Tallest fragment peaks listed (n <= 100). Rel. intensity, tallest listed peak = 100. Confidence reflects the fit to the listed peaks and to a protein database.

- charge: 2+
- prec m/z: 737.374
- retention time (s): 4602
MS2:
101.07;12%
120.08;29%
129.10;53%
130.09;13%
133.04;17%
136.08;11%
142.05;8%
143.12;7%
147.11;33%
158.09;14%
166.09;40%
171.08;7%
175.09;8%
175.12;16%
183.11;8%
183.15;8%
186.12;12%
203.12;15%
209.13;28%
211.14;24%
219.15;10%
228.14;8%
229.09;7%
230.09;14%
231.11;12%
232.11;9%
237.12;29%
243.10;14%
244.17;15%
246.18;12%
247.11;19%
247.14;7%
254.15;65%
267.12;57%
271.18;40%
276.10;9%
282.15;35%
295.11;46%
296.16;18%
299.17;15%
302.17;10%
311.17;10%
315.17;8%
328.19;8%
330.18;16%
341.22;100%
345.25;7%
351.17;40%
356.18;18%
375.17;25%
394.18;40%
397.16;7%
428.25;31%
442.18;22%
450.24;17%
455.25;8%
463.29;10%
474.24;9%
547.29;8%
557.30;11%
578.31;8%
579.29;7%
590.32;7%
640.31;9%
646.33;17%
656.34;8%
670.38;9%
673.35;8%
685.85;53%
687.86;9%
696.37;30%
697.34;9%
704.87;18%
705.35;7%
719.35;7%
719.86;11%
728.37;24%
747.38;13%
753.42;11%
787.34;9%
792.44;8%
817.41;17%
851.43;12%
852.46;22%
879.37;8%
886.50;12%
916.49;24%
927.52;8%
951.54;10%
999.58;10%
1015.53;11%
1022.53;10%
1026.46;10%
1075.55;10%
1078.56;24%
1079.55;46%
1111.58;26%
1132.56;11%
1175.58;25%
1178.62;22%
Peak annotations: y1 +K 147.11, y2 +P 244.17, y3 +P 341.22, y4 +S 428.25, y5 +E 557.30, y6 +L 670.38, y7 +M[Oxidation] 817.41, y8 +V 916.49, y10 +C[Carbamidomethyl]V 1175.58, b2 +[Carbamidomethyl]-QI 299.17, y1-H2O 129.10, y1-NH3 130.09, y7-CH4SO 753.42, y10-CH4SO 1111.58, y10-H2O++ 579.29, b2-NH3 282.15, b3-NH3 442.18, b6-NH3 787.34, a1 158.09, a2 271.18, prec-H2O++ 728.37, immonium Q 101.07, immonium C(cam) 133.04
Proposed sequence: [Carbamidomethyl]-QIC[Carbamidomethyl]VVM[Oxidation]LESPPK (50%)
Observed mass: 1472.733 Da

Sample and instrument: Source species: Homo sapiens. Recorded for this sample: material: CD4+ T helper cells (TH0 culture); treatment: UV crosslinking; extract: oligo-dT RNA interactome capture eluate, RNase treated. The enzyme used for digestion was trypsin. MS/MS on Q Exactive HF, fragmentation by HCD.